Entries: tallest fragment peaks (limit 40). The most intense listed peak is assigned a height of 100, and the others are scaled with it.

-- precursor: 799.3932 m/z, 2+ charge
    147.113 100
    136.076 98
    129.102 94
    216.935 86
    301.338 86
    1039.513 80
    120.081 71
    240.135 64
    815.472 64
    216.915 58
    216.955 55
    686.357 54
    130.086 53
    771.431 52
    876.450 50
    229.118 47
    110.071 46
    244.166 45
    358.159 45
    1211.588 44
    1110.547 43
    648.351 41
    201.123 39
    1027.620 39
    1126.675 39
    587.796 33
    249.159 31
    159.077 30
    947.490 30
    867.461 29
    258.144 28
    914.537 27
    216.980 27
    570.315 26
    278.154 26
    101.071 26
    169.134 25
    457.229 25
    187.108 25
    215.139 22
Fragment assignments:
- immonium F, 120.081
- y1-H2O, 129.102
- y1-NH3, 130.086
- y1, 147.113
- b2, 159.077
- b3-H2O, 240.135
- b3, 258.144
- y2, 278.154
- y7, 867.461
- y9, 1039.513
- y10, 1110.547
- y11, 1211.588
Proposed peptide: ASVETAGDSELFLMK, near certain, 99%
Modifications: none | Formula: C69H112N16O25S | Theoretical neutral mass: 1596.7705 Da | Cleavages seen: 8 of 14 | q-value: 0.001 | From protein: Fascin (Fscn1, Q61553) | Organism: Mus musculus | Termini: one end was not made by the enzyme | Order not fixed by the main ion series: A1-S2, G7-D8, S9-L13

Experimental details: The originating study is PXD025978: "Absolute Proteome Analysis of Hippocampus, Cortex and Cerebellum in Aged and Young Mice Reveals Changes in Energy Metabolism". Sample origin: Mus musculus. Label-free total protein approach proteomics comparing young (1 month) and aged (22 month) mouse brains. Hippocampus, frontal cortex and cerebellum from five animals per age group were analysed to assess age-related changes in energy metabolism and neurotransmission proteins. The sample: strain: C57BL/10J; extract: SDS lysate, MED FASP LysC and trypsin digest. Peptides were produced with trypsin as the protease. Instrument and fragmentation method: Q Exactive HF, HCD.